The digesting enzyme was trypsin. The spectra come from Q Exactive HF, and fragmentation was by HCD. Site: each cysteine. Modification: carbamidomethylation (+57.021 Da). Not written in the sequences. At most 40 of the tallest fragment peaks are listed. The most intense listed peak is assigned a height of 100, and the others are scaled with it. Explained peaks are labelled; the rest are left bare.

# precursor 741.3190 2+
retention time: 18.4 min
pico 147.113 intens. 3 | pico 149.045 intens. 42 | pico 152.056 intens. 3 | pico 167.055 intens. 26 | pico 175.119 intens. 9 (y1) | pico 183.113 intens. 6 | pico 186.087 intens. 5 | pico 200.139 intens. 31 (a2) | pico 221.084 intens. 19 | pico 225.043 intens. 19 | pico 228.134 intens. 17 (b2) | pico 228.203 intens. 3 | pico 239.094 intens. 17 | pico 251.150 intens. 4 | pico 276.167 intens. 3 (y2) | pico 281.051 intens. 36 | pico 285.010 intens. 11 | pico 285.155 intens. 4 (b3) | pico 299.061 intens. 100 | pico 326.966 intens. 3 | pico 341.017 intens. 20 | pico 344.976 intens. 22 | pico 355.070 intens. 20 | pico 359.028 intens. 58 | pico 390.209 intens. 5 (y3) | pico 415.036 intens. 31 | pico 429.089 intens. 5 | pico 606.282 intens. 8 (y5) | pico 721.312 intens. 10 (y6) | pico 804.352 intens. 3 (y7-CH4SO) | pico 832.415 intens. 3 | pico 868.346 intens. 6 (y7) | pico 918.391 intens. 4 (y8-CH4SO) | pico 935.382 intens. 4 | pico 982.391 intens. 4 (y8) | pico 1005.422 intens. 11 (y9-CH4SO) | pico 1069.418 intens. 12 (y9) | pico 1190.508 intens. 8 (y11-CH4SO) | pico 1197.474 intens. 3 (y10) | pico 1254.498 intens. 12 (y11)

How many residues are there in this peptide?
The peptide has 13 residues.

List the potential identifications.
NLGQSNM[Oxidation]DSENTR
How sure: confident
Could also be: n/a

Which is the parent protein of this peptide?
Serine-protein kinase ATM (ATM, Q13315), residues 1000 to 1012.

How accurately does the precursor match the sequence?
The calculated m/z comes out at 741.3179, for an error of +1.5 ppm.